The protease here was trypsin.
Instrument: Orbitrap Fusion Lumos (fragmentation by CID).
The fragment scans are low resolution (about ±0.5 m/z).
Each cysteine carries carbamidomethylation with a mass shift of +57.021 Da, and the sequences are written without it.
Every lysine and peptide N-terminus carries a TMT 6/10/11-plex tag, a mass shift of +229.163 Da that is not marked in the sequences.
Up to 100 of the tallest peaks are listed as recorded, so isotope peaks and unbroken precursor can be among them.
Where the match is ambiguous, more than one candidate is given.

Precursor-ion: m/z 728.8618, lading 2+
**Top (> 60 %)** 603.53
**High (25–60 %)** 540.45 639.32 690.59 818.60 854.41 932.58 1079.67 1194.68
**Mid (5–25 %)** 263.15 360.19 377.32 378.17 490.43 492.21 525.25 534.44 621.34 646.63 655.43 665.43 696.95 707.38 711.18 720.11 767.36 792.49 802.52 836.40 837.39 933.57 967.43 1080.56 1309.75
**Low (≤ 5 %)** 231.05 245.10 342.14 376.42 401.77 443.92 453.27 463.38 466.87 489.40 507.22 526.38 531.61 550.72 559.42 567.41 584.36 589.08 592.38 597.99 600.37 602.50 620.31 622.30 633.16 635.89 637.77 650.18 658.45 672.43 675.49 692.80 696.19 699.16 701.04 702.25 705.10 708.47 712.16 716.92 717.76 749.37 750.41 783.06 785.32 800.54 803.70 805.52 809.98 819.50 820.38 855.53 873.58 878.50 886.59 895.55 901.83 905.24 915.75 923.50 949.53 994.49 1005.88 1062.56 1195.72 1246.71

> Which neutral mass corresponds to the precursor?
1455.709 Da, i.e. (m/z − 1.00728) × 2.

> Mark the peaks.
mz,ion
263.15,y2 +DE
378.17,y3 +D
525.25,y4 +F
639.32,y5 +N
767.36,y6 +Q
854.41,y7 +S
967.43,y8 +L
1080.56,y9 +L
377.32,b1 +F
490.43,b2 +L
603.53,b3 +L
690.59,b4 +S
818.60,b5 +Q
932.58,b6 +N
1079.67,b7 +F
1194.68,b8 +D
1309.75,b9 +D
245.10,y2-H2O
360.19,y3-H2O
507.22,y4-H2O
621.34,y5-H2O
836.40,y7-H2O
949.53,y8-H2O
672.43,b4-H2O
800.54,b5-H2O
720.11,p-H2O(2+)
526.38,y4 iso1
819.50,b5 iso1
855.53,y7 iso1
933.57,b6 iso1
1195.72,b8 iso1

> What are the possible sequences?
FLLSQNFDDE
Assignment confidence: 99%

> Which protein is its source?
UV excision repair protein RAD23 homolog A (RAD23A, P54725), residues 354 to 363.

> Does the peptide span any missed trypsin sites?
None.

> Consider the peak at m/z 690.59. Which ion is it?
You are looking at b4 at m/z 690.59, which corresponds to the first 4 residues (FLLS), charge 1+.